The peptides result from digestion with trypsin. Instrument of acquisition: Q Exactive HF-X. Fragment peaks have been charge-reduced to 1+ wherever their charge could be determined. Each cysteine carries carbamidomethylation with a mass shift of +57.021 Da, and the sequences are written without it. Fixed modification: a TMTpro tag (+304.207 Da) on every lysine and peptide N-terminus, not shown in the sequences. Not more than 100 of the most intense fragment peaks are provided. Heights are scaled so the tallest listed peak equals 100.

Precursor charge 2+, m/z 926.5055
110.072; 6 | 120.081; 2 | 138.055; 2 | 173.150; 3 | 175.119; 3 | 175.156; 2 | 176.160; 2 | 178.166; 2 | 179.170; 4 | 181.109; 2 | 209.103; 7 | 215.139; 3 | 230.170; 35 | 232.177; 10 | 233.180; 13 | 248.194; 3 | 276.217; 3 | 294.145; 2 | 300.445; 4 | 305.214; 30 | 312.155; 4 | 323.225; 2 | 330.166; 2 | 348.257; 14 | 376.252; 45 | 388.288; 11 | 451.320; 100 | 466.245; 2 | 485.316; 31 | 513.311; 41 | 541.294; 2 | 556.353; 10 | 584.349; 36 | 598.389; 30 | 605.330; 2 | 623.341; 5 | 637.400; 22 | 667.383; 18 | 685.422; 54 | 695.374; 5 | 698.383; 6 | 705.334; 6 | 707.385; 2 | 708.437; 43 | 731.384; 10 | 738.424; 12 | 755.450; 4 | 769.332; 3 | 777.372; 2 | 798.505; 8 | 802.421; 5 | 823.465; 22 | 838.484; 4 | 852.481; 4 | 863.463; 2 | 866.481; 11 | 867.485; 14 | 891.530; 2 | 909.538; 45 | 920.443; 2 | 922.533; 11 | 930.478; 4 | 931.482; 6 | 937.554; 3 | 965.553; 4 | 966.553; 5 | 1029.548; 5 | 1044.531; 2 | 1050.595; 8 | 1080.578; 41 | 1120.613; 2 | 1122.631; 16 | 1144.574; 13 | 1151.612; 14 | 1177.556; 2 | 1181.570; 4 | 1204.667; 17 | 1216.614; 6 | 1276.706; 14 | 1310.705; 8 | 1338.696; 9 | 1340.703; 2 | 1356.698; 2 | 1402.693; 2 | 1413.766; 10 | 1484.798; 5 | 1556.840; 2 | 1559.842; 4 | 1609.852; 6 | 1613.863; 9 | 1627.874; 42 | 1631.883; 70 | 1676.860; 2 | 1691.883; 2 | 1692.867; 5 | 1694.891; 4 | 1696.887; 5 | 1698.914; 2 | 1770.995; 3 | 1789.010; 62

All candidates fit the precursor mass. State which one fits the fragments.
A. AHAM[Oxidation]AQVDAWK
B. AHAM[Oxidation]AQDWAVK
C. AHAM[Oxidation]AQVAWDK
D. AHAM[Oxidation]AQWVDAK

AHAM[Oxidation]AQVDAWK, listed as A. b and y ions matched: 14 for A, 9 for B, 11 for C and 9 for D.

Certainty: confident
Labelled peaks: 110.072 -> Imm-H, 305.214 -> tag ion, 348.257 -> a1, 376.252 -> b1, 451.320 -> y1, 485.316 -> a2, 513.311 -> b2, 556.353 -> a3, 584.349 -> b3, 637.400 -> y2, 667.383 -> b4-CH4SO, 708.437 -> y3, 731.384 -> b4, 738.424 -> b5-CH4SO, 802.421 -> b5, 823.465 -> y4, 866.481 -> b6-CH4SO, 922.533 -> y5, 930.478 -> b6, 965.553 -> b7-CH4SO, 1029.548 -> b7, 1050.595 -> y6, 1080.578 -> b8-CH4SO, 1144.574 -> b8, 1151.612 -> b9-CH4SO, 1204.667 -> y8-CH4SO